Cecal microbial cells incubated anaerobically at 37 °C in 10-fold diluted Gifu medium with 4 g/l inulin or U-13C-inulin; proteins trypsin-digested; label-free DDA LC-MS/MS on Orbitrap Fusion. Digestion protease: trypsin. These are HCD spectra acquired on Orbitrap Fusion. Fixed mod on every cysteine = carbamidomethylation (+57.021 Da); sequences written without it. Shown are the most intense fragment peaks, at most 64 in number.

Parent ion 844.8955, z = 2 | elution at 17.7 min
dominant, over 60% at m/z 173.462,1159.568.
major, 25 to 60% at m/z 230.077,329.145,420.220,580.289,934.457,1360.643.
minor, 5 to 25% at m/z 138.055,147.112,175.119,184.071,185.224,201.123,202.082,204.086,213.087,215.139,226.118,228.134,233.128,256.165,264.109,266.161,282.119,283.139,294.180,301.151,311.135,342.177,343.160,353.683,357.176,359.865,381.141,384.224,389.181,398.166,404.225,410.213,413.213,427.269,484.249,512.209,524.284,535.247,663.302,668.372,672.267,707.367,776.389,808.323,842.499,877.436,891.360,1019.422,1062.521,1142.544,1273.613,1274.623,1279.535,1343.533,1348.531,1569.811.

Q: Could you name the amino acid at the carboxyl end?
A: Residue: arginine (R).

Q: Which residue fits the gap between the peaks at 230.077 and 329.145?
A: gap=99.068; residue=valine (V); residue mass=99.068

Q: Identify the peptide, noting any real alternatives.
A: {"NDVSNPQGTLQDGTSR": "confident"}

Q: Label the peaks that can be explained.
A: y1 175.119, a2 202.082, internal-TL 215.139, internal-PQ 226.118, b2 230.077, internal-PQG 283.139, a3 301.151, b3-H2O 311.135, b3 329.145, internal-LQD 357.176, b4-H2O 398.166, y4 420.220, b5-H2O 512.209, y5 535.247, y11 2+ 580.289, y6 663.302, y7 776.389, y8 877.436, y9 934.457, y10 1062.521, y11-NH3 1142.544, y11 1159.568, y12 1273.613, y13 1360.643

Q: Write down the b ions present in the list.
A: b2 and b3.

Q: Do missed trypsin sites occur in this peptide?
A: None present.